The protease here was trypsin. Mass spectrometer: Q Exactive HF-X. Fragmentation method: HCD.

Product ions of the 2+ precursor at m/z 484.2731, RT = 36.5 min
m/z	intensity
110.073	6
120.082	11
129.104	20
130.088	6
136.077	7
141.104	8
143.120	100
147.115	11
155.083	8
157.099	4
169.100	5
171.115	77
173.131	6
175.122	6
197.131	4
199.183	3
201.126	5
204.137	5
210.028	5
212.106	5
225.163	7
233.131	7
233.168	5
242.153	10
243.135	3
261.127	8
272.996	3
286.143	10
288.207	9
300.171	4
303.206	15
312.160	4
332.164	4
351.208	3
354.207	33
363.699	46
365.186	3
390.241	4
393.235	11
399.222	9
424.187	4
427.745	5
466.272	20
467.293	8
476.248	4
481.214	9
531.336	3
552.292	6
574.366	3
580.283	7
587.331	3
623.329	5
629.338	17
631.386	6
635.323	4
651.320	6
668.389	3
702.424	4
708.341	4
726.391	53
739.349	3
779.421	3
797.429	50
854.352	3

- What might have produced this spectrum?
  AVAPYYGVK (0.99)

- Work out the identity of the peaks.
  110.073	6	n/a
120.082	11	n/a
129.104	20	y(1)-H2O
130.088	6	y(1)-NH3
136.077	7	immonium Y
141.104	8	internal-AP-CO
143.120	100	a(2)
147.115	11	y(1)
155.083	8	n/a
157.099	4	internal-GV
169.100	5	internal-AP
171.115	77	b(2)
173.131	6	n/a
175.122	6	n/a
197.131	4	n/a
199.183	3	n/a
201.126	5	n/a
204.137	5	n/a
210.028	5	n/a
212.106	5	n/a
225.163	7	n/a
233.131	7	internal-PY-CO
233.168	5	n/a
242.153	10	b(3)
243.135	3	n/a
261.127	8	internal-PY
272.996	3	n/a
286.143	10	n/a
288.207	9	n/a
300.171	4	n/a
303.206	15	y(3)
312.160	4	n/a
332.164	4	internal-APY
351.208	3	n/a
354.207	33	n/a
363.699	46	y(6)^2
365.186	3	n/a
390.241	4	n/a
393.235	11	n/a
399.222	9	y(7)^2
424.187	4	n/a
427.745	5	n/a
466.272	20	y(4)
467.293	8	n/a
476.248	4	n/a
481.214	9	internal-PYYG
531.336	3	n/a
552.292	6	n/a
574.366	3	n/a
580.283	7	internal-PYYGV
587.331	3	n/a
623.329	5	n/a
629.338	17	y(5)
631.386	6	n/a
635.323	4	n/a
651.320	6	n/a
668.389	3	n/a
702.424	4	n/a
708.341	4	n/a
726.391	53	y(6)
739.349	3	n/a
779.421	3	n/a
797.429	50	y(7)
854.352	3	n/a

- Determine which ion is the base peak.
  What appears at m/z 143.120 is a(2), namely the first 2 residues (AV), charge 1+, minus CO.

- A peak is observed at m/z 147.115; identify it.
  The ion y(1) accounts for m/z 147.115: the last residue (K), charge 1+.

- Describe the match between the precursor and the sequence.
  Expected m/z 484.2660; deviation +14.6 ppm.